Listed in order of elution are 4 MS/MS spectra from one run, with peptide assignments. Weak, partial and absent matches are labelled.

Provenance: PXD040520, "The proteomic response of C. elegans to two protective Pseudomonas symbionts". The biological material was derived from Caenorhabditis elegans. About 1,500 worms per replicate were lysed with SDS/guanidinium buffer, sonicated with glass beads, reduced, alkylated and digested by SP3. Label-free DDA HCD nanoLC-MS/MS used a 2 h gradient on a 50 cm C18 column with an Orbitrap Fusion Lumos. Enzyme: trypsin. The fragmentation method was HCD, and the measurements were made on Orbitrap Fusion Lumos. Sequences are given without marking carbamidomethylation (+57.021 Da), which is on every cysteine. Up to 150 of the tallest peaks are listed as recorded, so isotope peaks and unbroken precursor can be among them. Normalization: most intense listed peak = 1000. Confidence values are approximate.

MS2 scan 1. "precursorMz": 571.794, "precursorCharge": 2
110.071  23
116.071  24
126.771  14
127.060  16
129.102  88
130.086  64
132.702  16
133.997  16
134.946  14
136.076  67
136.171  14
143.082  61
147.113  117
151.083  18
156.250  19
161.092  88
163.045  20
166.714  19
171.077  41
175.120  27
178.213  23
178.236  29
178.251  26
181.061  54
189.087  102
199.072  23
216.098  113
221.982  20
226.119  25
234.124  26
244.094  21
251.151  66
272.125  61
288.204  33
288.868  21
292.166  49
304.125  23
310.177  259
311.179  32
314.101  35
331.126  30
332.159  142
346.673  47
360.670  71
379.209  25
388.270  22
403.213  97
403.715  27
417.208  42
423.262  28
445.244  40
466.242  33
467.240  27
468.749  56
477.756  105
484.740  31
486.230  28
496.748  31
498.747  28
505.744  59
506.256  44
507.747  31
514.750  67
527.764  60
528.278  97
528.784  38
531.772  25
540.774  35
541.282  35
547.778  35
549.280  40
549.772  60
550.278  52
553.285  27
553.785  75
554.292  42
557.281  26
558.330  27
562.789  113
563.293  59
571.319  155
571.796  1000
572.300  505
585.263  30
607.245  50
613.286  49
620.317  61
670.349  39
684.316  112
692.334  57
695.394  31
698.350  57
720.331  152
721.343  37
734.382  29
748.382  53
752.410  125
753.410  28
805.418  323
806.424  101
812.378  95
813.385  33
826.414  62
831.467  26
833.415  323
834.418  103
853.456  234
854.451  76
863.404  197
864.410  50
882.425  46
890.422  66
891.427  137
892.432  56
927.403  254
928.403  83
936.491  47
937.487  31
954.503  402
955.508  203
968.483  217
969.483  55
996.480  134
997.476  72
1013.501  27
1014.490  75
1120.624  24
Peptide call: no confident match

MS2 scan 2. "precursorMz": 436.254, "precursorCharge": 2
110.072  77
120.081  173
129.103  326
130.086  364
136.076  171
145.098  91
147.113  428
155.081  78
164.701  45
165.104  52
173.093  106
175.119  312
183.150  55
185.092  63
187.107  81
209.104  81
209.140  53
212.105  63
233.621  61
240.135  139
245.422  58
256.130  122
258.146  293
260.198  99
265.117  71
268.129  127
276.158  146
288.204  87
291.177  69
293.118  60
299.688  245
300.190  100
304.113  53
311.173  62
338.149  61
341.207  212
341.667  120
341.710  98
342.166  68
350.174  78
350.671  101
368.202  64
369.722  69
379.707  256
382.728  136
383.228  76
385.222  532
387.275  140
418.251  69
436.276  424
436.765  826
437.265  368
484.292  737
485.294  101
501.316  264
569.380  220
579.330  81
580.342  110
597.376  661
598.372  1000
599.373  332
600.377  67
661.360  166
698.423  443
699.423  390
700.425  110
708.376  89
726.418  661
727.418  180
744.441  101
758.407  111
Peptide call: ATTPNVLR
Estimated confidence: 0.90
Alternatives: none in contention
Monoisotopic mass: 870.4923 Da; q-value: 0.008
Annotation:
| m/z | ion |
|---|---|
| 145.098 | a(2) |
| 155.081 | b(2)-H2O |
| 173.093 | b(2) |
| 175.119 | y(1) |
| 256.130 | b(3)-H2O |
| 288.204 | y(2) |
| 291.177 | y(5)-NH3^2 |
| 299.688 | y(5)^2 |
| 300.190 | y(5)^2+i |
| 311.173 | int(PNV) |
| 341.207 | y(6)-H2O^2 |
| 341.710 | y(6)-H2O^2+i |
| 387.275 | y(3) |
| 484.292 | y(4)-NH3 |
| 485.294 | y(4)-NH3+i |
| 501.316 | y(4) |
| 598.372 | y(5) |
| 599.373 | y(5)+i |
| 600.377 | y(5)+2i |

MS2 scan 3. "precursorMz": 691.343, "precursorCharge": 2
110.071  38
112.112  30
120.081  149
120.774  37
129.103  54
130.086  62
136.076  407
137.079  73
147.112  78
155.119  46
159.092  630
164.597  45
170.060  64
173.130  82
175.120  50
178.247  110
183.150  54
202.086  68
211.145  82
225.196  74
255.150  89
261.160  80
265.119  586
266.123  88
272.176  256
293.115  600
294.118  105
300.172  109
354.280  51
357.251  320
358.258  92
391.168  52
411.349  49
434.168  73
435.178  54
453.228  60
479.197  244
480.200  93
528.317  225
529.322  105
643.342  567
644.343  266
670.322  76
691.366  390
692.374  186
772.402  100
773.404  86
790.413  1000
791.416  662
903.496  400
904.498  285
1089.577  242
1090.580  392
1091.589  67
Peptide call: no peptide assigned

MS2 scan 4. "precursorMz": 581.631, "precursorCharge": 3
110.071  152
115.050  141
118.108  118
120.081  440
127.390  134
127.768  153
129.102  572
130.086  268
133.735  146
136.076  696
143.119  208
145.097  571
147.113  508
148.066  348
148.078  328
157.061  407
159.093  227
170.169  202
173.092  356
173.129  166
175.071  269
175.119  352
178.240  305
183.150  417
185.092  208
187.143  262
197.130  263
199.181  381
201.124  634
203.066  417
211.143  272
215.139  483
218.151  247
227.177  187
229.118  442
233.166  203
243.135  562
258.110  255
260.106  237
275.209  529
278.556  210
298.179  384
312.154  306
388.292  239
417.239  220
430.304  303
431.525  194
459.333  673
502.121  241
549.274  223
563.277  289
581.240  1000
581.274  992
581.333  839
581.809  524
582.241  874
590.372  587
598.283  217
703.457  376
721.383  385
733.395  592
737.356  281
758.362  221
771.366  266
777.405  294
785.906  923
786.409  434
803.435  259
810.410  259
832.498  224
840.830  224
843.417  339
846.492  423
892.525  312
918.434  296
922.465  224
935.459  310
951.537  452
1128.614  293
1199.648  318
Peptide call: not identified